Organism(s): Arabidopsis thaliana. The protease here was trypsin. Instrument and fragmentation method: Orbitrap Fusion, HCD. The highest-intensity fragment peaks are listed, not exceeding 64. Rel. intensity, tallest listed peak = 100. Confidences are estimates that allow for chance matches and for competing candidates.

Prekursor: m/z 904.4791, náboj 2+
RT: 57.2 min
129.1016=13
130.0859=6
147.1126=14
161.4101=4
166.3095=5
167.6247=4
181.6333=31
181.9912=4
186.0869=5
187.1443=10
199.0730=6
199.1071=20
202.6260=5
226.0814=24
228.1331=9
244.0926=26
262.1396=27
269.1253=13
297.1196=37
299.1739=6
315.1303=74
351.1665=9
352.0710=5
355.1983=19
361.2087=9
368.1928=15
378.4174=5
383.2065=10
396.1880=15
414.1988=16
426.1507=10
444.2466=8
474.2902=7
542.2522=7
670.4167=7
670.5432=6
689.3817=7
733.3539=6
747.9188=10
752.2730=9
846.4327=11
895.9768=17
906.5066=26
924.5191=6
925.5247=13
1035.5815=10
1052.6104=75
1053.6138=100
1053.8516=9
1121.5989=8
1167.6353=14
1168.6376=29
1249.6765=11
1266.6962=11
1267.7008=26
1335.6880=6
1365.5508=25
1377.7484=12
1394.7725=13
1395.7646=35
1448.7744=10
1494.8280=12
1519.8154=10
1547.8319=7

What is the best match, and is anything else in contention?
ENAVQVDPERPVLVDK
How sure: very high

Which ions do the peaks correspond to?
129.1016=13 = y1-H2O
130.0859=6 = y1-NH3
147.1126=14 = y1
161.4101=4 = ?
166.3095=5 = ?
167.6247=4 = ?
181.6333=31 = ?
181.9912=4 = ?
186.0869=5 = internal NA
187.1443=10 = ?
199.0730=6 = ?
199.1071=20 = ?
202.6260=5 = ?
226.0814=24 = b2-H2O
228.1331=9 = internal VQ
244.0926=26 = b2
262.1396=27 = y2
269.1253=13 = ?
297.1196=37 = b3-H2O
299.1739=6 = internal AVQ
315.1303=74 = b3
351.1665=9 = ?
352.0710=5 = ?
355.1983=19 = ?
361.2087=9 = y3
368.1928=15 = ?
378.4174=5 = ?
383.2065=10 = internal PER
396.1880=15 = b4-H2O
414.1988=16 = b4
426.1507=10 = ?
444.2466=8 = ?
474.2902=7 = y4
542.2522=7 = b5
670.4167=7 = y6
670.5432=6 = ?
689.3817=7 = ?
733.3539=6 = ?
747.9188=10 = ?
752.2730=9 = ?
846.4327=11 = ?
895.9768=17 = p-NH3^2+
906.5066=26 = ?
924.5191=6 = ?
925.5247=13 = ?
1035.5815=10 = y9-NH3
1052.6104=75 = y9
1053.6138=100 = ?
1053.8516=9 = ?
1121.5989=8 = ?
1167.6353=14 = y10
1168.6376=29 = ?
1249.6765=11 = y11-NH3
1266.6962=11 = y11
1267.7008=26 = ?
1335.6880=6 = ?
1365.5508=25 = ?
1377.7484=12 = y12-NH3
1394.7725=13 = y12
1395.7646=35 = ?
1448.7744=10 = ?
1494.8280=12 = ?
1519.8154=10 = ?
1547.8319=7 = y14-NH3

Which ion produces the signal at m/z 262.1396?
It is y2 at m/z 262.1396: the last 2 residues (DK), charge 1+.

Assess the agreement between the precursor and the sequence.
The expected m/z is 904.4811, making the error -2.2 ppm.

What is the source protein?
Carbamoyl phosphate synthase arginine-specific large chain, chloroplastic (CARB, Q42601), residues 842 to 857 (not unique: other genes encoding it, 3).